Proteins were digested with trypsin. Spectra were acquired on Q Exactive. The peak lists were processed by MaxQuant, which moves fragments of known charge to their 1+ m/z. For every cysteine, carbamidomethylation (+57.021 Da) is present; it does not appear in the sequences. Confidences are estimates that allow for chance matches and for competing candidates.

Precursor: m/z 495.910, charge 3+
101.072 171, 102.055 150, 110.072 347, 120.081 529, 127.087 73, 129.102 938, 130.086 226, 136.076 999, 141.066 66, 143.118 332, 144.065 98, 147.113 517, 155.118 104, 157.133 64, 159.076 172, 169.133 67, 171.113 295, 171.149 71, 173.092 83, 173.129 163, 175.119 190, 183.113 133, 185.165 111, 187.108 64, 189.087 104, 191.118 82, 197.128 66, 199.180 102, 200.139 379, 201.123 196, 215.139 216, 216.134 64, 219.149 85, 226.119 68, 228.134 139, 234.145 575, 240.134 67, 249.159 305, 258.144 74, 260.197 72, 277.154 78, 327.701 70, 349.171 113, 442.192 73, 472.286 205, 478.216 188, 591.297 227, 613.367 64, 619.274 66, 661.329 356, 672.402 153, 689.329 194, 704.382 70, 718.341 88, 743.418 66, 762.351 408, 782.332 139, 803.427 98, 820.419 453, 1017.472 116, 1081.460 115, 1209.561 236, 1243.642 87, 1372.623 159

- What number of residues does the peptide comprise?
  Residue count: 12.

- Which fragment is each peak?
  102.055 immonium E; 129.102 y1-H2O; 130.086 y1-NH3; 136.076 immonium Y; 147.113 y1; 216.134 y2-H2O; 234.145 y2; 249.159 a2; 277.154 b2; 349.171 y3; 478.216 y4; 591.297 y5; 704.382 y6; 718.341 b6-CH4SO; 782.332 b6; 1017.472 y9-CH4SO; 1081.460 y9; 1209.561 y10; 1372.623 y11

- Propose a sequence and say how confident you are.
  1. LYKDDM(+15.99)LLEDSK [0.99]

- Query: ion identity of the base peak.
  The peak at m/z 136.076 is assigned to immonium Y, which represents the immonium ion of tyrosine.

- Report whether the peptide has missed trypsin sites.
  Uncut after K3; total 1.

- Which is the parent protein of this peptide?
  Elongin-B (elob, F1QF30), residues 44 to 55.

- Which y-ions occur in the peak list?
  y1, y2, y3, y4, y5, y6, y9, y10 and y11.